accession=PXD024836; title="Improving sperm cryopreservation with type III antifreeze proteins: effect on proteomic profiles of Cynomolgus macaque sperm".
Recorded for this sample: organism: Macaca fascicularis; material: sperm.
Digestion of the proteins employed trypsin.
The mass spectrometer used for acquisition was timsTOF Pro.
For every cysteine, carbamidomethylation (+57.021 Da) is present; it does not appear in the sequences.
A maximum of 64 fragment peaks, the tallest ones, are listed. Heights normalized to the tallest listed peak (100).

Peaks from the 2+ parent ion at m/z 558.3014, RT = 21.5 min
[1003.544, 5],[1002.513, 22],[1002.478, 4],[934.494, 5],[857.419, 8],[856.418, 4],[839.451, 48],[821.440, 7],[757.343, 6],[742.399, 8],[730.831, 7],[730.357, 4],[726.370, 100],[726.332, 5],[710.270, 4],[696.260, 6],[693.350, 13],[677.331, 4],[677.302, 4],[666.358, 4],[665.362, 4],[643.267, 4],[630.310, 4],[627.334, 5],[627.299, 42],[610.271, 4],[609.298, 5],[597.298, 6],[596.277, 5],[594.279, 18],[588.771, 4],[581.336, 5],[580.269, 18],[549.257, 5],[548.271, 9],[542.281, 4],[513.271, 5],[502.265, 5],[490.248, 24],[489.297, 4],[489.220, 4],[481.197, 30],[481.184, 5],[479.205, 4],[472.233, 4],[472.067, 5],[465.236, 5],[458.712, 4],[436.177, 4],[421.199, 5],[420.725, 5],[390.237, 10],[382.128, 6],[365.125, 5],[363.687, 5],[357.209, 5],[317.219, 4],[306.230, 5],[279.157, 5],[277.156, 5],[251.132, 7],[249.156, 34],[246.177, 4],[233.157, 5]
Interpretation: IYIVHDEVK
Estimated confidence: 99%
Mods: none; Chemical formula: C52H82N12O15; Calculated mass: 1114.6023 Da; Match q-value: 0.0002
Ions assigned: 726.370 (y6+) | 839.451 (y7+) | 627.299 (y5+) | 249.156 (a2+) | 481.197 (int VHDE) | 490.248 (y4+) | 1002.513 (y8+) | 390.237 (b3+) | 821.440 (y7-H2O+) | 382.128 (int HDE) | 277.156 (b2+) | 363.687 (y6++) | 609.298 (y5-H2O+) | 465.236 (int IVHD) | 357.209 (y3-H2O+) | 489.297 (b4+) | 246.177 (y2+) | 610.271 (y5-NH3+) | 472.233 (y4-H2O+)